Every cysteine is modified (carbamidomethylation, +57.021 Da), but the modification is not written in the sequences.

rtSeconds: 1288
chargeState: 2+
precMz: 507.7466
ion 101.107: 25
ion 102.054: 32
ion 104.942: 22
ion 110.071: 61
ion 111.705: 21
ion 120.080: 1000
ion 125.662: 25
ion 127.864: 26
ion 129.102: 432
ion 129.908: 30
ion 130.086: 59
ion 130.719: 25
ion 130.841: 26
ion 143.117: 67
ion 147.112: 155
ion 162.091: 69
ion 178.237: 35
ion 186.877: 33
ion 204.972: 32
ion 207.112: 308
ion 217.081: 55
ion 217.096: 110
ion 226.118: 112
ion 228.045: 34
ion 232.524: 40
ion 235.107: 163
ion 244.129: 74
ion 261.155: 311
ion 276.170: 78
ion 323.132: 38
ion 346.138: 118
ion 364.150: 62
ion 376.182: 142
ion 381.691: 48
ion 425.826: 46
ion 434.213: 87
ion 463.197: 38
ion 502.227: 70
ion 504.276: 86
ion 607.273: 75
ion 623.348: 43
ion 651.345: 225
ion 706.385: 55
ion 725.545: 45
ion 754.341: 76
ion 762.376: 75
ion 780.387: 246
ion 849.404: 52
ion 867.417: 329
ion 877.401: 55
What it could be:
1. FSEFKDNK (prob. 99%)
PTMs: none; Elemental formula: C46H67N11O15; Error: -3.1 ppm; Intensity explained: 79%; Measured neutral mass: 1013.479 Da; Order not shown by the fragments: none
What each peak is:
  101.11 immonium K
  102.05 immonium E
  120.08 immonium F
  129.10 y1-H2O
  130.09 y1-NH3
  147.11 y1
  207.11 a2
  217.08 int. SE
  217.10 b2-H2O
  235.11 b2
  244.13 y2-NH3
  261.16 y2
  276.17 int. FK
  346.14 b3-H2O
  364.15 b3
  376.18 y3
  381.69 y6-H2O++
  434.21 y7++
  504.28 y4
  651.35 y5
  754.34 b6
  762.38 y6-H2O
  780.39 y6
  849.40 y7-H2O
  867.42 y7

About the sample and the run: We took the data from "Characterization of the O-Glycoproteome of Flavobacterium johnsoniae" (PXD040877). This sample is of Flavobacterium johnsoniae UW101 origin. The proteins had been digested by trypsin. What were the spectra measured on? Orbitrap Fusion Lumos.